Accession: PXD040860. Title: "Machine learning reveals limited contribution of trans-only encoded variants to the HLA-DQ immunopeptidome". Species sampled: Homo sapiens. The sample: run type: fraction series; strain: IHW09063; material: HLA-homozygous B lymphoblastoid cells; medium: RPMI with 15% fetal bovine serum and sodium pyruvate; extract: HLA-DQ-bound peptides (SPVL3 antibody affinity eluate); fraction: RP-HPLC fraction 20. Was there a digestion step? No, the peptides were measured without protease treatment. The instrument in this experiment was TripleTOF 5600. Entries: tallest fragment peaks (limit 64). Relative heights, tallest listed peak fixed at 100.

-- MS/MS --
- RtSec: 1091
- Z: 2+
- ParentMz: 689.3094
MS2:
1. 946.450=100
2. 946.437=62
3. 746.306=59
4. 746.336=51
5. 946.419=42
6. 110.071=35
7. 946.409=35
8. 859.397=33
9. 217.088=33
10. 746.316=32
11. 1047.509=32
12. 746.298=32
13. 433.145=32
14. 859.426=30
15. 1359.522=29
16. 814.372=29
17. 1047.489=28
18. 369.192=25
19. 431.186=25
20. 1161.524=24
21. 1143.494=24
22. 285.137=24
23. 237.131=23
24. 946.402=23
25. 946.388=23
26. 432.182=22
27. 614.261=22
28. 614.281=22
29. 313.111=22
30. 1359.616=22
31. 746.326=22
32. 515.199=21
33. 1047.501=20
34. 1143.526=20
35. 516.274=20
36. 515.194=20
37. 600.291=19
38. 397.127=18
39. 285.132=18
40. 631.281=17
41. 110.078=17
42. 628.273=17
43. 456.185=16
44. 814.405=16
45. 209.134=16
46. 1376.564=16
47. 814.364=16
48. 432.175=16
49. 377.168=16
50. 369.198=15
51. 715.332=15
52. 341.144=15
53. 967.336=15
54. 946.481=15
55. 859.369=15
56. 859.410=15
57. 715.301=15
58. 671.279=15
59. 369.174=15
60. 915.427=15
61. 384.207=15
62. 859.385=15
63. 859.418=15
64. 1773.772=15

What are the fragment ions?
110.071 imm(H); 217.088 b2; 313.111 b3-H2O; 369.192 y3; 384.207 internal-FHV; 431.186 internal-SLDD; 432.175 b4; 515.194 internal-DDFH; 516.274 y4; 614.261 y5-NH3; 614.281 b6-H2O; 631.281 y5; 746.306 y6; 859.397 y7; 946.419 y8; 1047.489 y9; 1143.494 y10-H2O; 1161.524 y10

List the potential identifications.
TDNTSLDDFHVN 0.99

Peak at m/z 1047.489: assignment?
That peak, m/z 1047.489, is y9: the last 9 residues (TSLDDFHVN), charge 1+.